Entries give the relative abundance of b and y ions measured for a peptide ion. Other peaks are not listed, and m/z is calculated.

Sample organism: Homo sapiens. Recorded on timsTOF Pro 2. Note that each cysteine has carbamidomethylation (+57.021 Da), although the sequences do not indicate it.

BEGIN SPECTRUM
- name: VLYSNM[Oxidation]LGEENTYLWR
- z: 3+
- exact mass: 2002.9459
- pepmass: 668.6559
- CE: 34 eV
  213.160=100 b2
  361.198=54 y2
  376.223=73 b3
  474.282=55 y3
  555.764=29 y8^2
  577.298=32 b5
  637.346=85 y4
  724.333=83 b6
  738.393=71 y5
  837.417=61 b7
  852.436=48 y6
  894.439=33 b8
  981.479=34 y7
  1023.482=37 b9
  1110.521=13 y8
  1152.524=23 b10
  1167.543=34 y9
  1367.615=10 b12
END SPECTRUM

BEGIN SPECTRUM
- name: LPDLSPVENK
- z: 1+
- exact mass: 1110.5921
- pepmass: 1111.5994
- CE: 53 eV
  526.287=58 b5
  586.320=100 y5
  623.340=54 b6
  673.352=40 y6
  722.408=54 b7
  786.436=63 y7
  851.451=69 b8
  901.463=42 y8
  965.494=49 b9
END SPECTRUM

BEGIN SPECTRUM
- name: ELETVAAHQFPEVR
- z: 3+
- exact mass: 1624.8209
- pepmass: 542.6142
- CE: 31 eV
  274.187=60 y2
  456.738=87 y7^2
  500.283=66 y4
  527.775=91 y9^2
  577.309=100 y10^2
  647.351=63 y5
  692.354=78 y12^2
  726.362=92 b13^2
  775.410=66 y6
  912.469=50 y7
  983.506=33 y8
  1054.543=82 y9
END SPECTRUM

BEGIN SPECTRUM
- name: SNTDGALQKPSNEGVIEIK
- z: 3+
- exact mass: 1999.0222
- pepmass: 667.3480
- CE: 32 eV
  418.157=47 b4
  475.178=54 b5
  502.324=59 y4
  506.757=13 b10^2
  543.295=88 y10^2
  607.343=78 y11^2
  787.456=34 y7
  791.944=50 y15^2
  849.457=46 y16^2
  899.981=100 y17^2
  988.531=51 y9
  1085.584=22 y10
END SPECTRUM

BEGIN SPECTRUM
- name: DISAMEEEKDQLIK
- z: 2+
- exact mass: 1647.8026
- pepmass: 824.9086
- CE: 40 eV
  229.118=96 b2
  373.281=100 y3
  387.187=98 b4
  501.340=67 y4
  616.366=30 y5
  744.461=45 y6
  1002.547=51 y8
  1131.589=49 y9
  1262.630=12 y10
  1389.620=40 b12
  1420.699=40 y12
END SPECTRUM

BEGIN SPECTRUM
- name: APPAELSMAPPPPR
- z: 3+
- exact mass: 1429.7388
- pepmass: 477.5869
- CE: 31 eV
  233.642=20 y4^2
  266.150=27 b3
  272.172=25 y2
  337.187=20 b4
  369.224=71 y3
  466.230=19 b5
  466.277=100 y4
  563.330=83 y5
  579.314=26 b6
  634.367=25 y6
  666.346=31 b7
  765.408=23 y7
  797.386=17 b8
  852.440=16 y8
  868.423=14 b9
  965.524=19 y9
  1165.603=10 y11
END SPECTRUM

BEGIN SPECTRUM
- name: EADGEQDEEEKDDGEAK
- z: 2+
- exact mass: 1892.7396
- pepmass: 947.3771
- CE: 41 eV
  404.214=100 y4
  519.241=81 y5
  634.268=74 y6
  762.363=81 y7
  891.405=61 y8
END SPECTRUM